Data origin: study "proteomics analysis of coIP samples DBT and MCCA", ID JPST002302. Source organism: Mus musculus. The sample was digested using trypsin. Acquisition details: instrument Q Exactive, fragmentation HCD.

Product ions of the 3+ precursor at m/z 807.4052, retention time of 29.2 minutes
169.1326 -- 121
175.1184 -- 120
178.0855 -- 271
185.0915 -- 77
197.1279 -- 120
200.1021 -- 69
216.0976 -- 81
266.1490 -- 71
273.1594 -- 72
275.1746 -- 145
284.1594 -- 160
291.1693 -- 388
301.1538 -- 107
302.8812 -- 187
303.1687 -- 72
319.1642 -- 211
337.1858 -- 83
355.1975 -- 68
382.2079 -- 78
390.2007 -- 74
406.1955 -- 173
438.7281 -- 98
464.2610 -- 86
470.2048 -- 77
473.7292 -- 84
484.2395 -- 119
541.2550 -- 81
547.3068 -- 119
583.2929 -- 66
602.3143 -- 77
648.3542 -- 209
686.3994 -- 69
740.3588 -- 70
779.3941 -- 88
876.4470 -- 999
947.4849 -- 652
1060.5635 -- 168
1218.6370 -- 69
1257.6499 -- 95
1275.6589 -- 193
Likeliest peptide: (+42.01)-YLSPVSAEGAQGGTIAPMTGTIEK
Conf.: weak, 40%
Observed mass: 2419.194 Da
Fragment matches:
169.1326 -- 121 <int PV-CO>
175.1184 -- 120 <none>
178.0855 -- 271 <a1>
185.0915 -- 77 <int SP>
197.1279 -- 120 <int PV>
200.1021 -- 69 <int AQ>
216.0976 -- 81 <int GGT>
266.1490 -- 71 <int SPV-H2O>
273.1594 -- 72 <none>
275.1746 -- 145 <none>
284.1594 -- 160 <int SPV>
291.1693 -- 388 <a2>
301.1538 -- 107 <b2-H2O>
302.8812 -- 187 <none>
303.1687 -- 72 <none>
319.1642 -- 211 <b2>
337.1858 -- 83 <none>
355.1975 -- 68 <int PVSA>
382.2079 -- 78 <none>
390.2007 -- 74 <y7^2>
406.1955 -- 173 <b3>
438.7281 -- 98 <y8^2>
464.2610 -- 86 <none>
470.2048 -- 77 <none>
473.7292 -- 84 <none>
484.2395 -- 119 <int PVSAE>
541.2550 -- 81 <none>
547.3068 -- 119 <y5>
583.2929 -- 66 <none>
602.3143 -- 77 <b5>
648.3542 -- 209 <y6>
686.3994 -- 69 <none>
740.3588 -- 70 <none>
779.3941 -- 88 <y7>
876.4470 -- 999 <y8>
947.4849 -- 652 <y9>
1060.5635 -- 168 <y10>
1218.6370 -- 69 <y12>
1257.6499 -- 95 <y13-H2O>
1275.6589 -- 193 <y13>